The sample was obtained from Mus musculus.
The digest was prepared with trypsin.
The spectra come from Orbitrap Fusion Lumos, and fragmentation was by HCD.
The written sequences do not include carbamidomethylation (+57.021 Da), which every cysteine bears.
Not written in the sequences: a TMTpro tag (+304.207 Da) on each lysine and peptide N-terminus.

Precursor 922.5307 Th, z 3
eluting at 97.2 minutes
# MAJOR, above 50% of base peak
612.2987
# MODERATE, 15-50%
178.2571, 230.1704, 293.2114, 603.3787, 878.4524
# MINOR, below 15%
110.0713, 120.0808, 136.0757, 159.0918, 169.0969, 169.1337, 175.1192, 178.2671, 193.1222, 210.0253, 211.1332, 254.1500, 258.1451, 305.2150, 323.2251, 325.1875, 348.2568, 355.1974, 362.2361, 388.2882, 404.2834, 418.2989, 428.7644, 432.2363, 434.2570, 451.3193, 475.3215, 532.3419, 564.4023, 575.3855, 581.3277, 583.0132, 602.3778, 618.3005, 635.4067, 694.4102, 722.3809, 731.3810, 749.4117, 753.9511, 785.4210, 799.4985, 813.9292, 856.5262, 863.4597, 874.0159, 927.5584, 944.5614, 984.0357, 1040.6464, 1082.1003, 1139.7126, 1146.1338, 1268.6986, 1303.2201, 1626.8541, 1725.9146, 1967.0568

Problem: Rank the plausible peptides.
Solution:
1) GLGAPVGALVGGSKDFIGEAWR (confidence 99%)

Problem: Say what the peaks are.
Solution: [(603.3787, "b4"), (878.4524, "y7"), (1626.8541, "y12"), (305.2150, "intact tag"), (532.3419, "b3"), (1082.1003, "y18^2"), (175.1192, "y1"), (927.5584, "b8"), (618.3005, "y5"), (159.0918, "imm(W)"), (362.2361, "b1"), (475.3215, "b2"), (120.0808, "imm(F)"), (1725.9146, "y13"), (432.2363, "y3"), (1040.6464, "b9"), (575.3855, "a4"), (856.5262, "b7"), (984.0357, "y16^2"), (813.9292, "y12^2"), (254.1500, "internal PVG"), (799.4985, "b6"), (325.1875, "internal GAPV"), (944.5614, "b15^2"), (863.4597, "y13^2"), (1139.7126, "b10"), (731.3810, "y6"), (785.4210, "y11^2"), (1146.1338, "y20^2"), (1967.0568, "y16")]